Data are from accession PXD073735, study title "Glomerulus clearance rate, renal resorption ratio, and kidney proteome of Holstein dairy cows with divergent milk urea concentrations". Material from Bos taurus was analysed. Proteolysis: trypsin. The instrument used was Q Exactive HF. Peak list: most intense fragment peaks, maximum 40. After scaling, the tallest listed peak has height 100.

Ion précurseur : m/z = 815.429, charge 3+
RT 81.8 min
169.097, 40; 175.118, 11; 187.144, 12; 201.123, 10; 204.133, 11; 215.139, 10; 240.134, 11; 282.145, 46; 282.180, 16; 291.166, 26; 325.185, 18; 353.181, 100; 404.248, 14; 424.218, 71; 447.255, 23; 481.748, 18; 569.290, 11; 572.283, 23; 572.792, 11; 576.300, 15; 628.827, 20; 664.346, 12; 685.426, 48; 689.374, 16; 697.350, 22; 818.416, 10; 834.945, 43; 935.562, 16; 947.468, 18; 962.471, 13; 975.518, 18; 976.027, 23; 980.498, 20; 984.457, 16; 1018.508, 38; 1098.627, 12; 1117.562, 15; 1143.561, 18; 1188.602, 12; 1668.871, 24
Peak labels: y2 at 204.133 | y3 at 291.166 | y5 at 447.255 | b6 at 569.290 | y6 at 576.300 | y7 at 689.374 | b7 at 697.350 | y8 at 818.416 | y9 at 947.468 | b10 at 980.498 | y10 at 1018.508 | y11 at 1117.562 | b11 at 1143.561 | y12 at 1188.602
Putative IDs:
1) SPELAAQPSVYLAVAEELEGVSGK (0.90)
Modifications: none; Chemical formula: C108H174N26O38; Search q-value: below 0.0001